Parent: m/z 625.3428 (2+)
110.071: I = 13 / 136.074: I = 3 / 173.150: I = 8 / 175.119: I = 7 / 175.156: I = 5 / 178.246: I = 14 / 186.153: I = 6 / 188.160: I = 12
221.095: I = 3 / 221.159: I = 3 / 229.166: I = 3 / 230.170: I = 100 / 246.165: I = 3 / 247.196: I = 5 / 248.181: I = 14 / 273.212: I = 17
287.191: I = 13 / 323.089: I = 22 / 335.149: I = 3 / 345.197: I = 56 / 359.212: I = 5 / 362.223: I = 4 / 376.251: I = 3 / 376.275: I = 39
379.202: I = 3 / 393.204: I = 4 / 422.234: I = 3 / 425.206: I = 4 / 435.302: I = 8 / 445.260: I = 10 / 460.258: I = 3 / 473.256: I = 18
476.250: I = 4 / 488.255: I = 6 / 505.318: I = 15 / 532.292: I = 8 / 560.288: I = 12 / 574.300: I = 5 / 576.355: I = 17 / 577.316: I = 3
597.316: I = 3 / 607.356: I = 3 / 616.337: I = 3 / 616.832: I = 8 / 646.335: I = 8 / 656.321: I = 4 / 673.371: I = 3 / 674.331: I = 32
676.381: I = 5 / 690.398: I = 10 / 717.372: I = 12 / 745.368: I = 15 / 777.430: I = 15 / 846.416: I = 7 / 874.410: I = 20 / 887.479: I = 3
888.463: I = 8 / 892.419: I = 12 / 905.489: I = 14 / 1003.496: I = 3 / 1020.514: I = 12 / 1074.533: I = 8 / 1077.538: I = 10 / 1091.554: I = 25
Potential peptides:
* [TMT6plex]-DQSNAEK[TMT6plex] (confidence 0.99)
Precursor mass error: -0.4 ppm; Backbone bonds with an ion: 6 of 6; Taxon: Homo sapiens; Residues whose order the peaks leave open: none
What each peak is:
110.071: I = 13 [unknown] / 136.074: I = 3 [unknown] / 173.150: I = 8 [unknown] / 175.119: I = 7 [unknown] / 175.156: I = 5 [unknown] / 178.246: I = 14 [unknown] / 186.153: I = 6 [unknown] / 188.160: I = 12 [unknown]
221.095: I = 3 [unknown] / 221.159: I = 3 [unknown] / 229.166: I = 3 [unknown] / 230.170: I = 100 [cleaved tag] / 246.165: I = 3 [unknown] / 247.196: I = 5 [unknown] / 248.181: I = 14 [unknown] / 273.212: I = 17 [unknown]
287.191: I = 13 [unknown] / 323.089: I = 22 [unknown] / 335.149: I = 3 [unknown] / 345.197: I = 56 [b1] / 359.212: I = 5 [unknown] / 362.223: I = 4 [unknown] / 376.251: I = 3 [unknown] / 376.275: I = 39 [y1]
379.202: I = 3 [unknown] / 393.204: I = 4 [unknown] / 422.234: I = 3 [unknown] / 425.206: I = 4 [unknown] / 435.302: I = 8 [unknown] / 445.260: I = 10 [a2] / 460.258: I = 3 [unknown] / 473.256: I = 18 [b2]
476.250: I = 4 [unknown] / 488.255: I = 6 [unknown] / 505.318: I = 15 [y2] / 532.292: I = 8 [a3] / 560.288: I = 12 [b3] / 574.300: I = 5 [unknown] / 576.355: I = 17 [y3] / 577.316: I = 3 [unknown]
597.316: I = 3 [unknown] / 607.356: I = 3 [unknown] / 616.337: I = 3 [precursor-H2O^2] / 616.832: I = 8 [precursor-NH3^2] / 646.335: I = 8 [a4] / 656.321: I = 4 [b4-H2O] / 673.371: I = 3 [y4-NH3] / 674.331: I = 32 [b4]
676.381: I = 5 [unknown] / 690.398: I = 10 [y4] / 717.372: I = 12 [a5] / 745.368: I = 15 [b5] / 777.430: I = 15 [y5] / 846.416: I = 7 [a6] / 874.410: I = 20 [b6] / 887.479: I = 3 [y6-H2O]
888.463: I = 8 [y6-NH3] / 892.419: I = 12 [unknown] / 905.489: I = 14 [y6] / 1003.496: I = 3 [unknown] / 1020.514: I = 12 [unknown] / 1074.533: I = 8 [unknown] / 1077.538: I = 10 [unknown] / 1091.554: I = 25 [unknown]

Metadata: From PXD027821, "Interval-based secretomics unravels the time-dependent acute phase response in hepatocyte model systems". This sample is of Homo sapiens origin. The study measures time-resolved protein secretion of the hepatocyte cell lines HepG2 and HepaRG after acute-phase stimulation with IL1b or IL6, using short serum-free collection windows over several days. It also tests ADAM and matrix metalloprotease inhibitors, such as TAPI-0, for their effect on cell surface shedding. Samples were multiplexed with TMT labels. The sample: material: secretome (cell culture supernatant). The proteins were cleaved with trypsin. Mass spectrometer: Q Exactive.